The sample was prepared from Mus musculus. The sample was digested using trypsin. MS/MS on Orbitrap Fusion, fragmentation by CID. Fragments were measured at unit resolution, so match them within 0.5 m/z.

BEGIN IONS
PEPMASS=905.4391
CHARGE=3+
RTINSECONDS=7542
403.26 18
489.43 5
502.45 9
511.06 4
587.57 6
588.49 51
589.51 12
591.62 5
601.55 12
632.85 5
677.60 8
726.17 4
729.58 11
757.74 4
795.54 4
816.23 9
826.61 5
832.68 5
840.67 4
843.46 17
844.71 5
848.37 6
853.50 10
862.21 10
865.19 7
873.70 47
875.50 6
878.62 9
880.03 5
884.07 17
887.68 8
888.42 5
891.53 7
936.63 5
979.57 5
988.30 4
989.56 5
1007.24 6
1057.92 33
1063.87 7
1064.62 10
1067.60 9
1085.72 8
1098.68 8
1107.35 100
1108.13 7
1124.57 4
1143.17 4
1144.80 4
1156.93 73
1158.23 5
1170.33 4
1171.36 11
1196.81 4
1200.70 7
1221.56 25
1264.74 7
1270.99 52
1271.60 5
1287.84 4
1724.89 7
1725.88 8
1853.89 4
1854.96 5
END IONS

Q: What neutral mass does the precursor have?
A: The calculation (m/z − 1.00728) × 3 returns 2713.295 Da.

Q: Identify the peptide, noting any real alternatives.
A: [TMT6plex]-AMGVPM[Oxidation]M[Oxidation]GLDYSDEINQVVEVR
Conf.: 0.90

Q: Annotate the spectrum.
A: 403.26 [y3]; 489.43 [b3]; 502.45 [y4]; 588.49 [b4]; 589.51 [b4 isotope]; 601.55 [y5]; 726.17 [y12^2+]; 729.58 [y6]; 826.61 [y7-NH3]; 832.68 [b6]; 843.46 [y7]; 880.03 [b14^2+]; 936.63 [b15^2+]; 979.57 [b7]; 1057.92 [b17^2+]; 1085.72 [y9]; 1107.35 [b18^2+]; 1156.93 [b19^2+]; 1200.70 [y10]; 1221.56 [b20^2+]; 1264.74 [b10]; 1270.99 [b21^2+]; 1287.84 [y11]; 1853.89 [b15-H2O]; 1854.96 [b15-H2O isotope]

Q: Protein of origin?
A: Pregnancy zone protein (Pzp, Q61838), residues 719 to 740.